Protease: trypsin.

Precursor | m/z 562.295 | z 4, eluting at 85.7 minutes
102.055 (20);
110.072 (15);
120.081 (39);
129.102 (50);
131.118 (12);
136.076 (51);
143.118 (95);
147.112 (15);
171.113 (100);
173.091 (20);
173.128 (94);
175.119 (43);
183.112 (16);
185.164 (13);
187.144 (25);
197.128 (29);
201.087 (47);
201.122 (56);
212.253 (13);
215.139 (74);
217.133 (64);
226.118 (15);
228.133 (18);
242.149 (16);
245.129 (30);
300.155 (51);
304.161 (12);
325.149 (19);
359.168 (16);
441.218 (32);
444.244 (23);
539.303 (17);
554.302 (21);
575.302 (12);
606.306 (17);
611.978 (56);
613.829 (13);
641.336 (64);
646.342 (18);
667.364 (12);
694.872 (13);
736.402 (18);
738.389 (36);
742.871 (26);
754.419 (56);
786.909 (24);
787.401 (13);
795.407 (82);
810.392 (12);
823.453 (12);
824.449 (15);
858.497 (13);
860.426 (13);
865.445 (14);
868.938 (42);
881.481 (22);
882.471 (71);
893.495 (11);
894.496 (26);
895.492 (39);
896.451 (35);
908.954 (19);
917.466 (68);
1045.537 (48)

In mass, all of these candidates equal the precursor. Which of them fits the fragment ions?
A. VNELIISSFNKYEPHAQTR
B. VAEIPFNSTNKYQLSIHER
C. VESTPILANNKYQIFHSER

Which one? B, VAEIPFNSTNKYQLSIHER. Count of matched b and y ions: 1 for A, 16 for B and 3 for C.

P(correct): 99%
Peaks accounted for: 102.06 = immonium E, 110.07 = immonium H, 120.08 = immonium F, 136.08 = immonium Y, 143.12 = a2, 171.11 = b2, 173.09 = int(AE-CO), 173.13 = int(LS-CO), 175.12 = y1, 183.11 = int(LS-H2O), 201.09 = int(AE), 201.12 = int(LS), 217.13 = int(PF-CO), 242.15 = int(QL), 245.13 = int(PF), 300.16 = b3, 304.16 = y2, 359.17 = int(PFN), 441.22 = y3, 554.30 = y4, 611.98 = y15 3+, 641.34 = y5, 694.87 = y11 2+, 736.40 = y6-H2O, 738.39 = y12 2+, 754.42 = y6, 795.41 = y13 2+, 860.43 = y14-NH3 2+, 865.45 = y7-NH3, 868.94 = y14 2+, 882.47 = y7, 908.95 = y15-NH3 2+, 917.47 = y15 2+, 1045.54 = y8